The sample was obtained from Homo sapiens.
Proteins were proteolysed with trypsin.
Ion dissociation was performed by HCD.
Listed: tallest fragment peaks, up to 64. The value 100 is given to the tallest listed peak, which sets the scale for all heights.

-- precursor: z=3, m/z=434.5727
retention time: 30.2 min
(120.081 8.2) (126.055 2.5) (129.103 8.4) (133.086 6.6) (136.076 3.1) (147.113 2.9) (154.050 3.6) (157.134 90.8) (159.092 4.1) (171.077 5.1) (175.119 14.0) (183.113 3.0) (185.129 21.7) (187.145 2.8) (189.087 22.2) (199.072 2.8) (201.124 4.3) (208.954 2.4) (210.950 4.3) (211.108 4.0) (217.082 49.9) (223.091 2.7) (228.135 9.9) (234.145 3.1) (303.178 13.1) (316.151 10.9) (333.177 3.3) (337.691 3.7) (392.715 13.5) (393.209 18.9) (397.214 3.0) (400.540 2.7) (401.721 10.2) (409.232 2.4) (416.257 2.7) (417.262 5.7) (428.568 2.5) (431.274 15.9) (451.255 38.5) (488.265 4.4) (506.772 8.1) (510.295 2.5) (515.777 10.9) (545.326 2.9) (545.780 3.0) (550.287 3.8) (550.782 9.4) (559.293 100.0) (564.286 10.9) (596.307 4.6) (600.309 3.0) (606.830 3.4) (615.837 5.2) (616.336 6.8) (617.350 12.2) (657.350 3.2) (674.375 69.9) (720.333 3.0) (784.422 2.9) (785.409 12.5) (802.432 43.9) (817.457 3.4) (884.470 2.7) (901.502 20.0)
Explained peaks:
ion	m/z
y1+	175.119
y2+	303.178
y3+	431.274
y4+	617.350
y5+	674.375
y5++	337.691
y6+	802.432
y6++	401.721
y7+	901.502
y7++	451.255
y8++	515.777
y9++	559.293
y10++	615.837
b2+	185.129
y5-NH3+	657.350
y6-NH3+	785.409
y6-NH3++	393.209
y7-NH3+	884.470
y8-H2O++	506.772
y9-H2O++	550.287
y9-NH3++	550.782
y10-H2O++	606.830
a2+	157.134
prec-H2O+++	428.568
internal LS-H2O	183.113
internal SE-CO	189.087
internal SE-H2O	199.072
internal LS	201.124
internal SE	217.082
internal VQ	228.135
internal SEV	316.151
Imm-W	159.092
y10++ M+1	616.336
What it could be:
1) ALSEVQGWKQR (secure)
Formula: C57H92N18O17 | Calculated mass: 1300.6888 Da | Precursor error: +5.7 ppm | Matched intensity: 83% | Bonds covered: 10 of 10 | Protein: Serpin A12 (SERPINA12, Q8IW75) | Location: 32-42 | Measured neutral mass: 1300.696 Da | Residues whose order the peaks leave open: none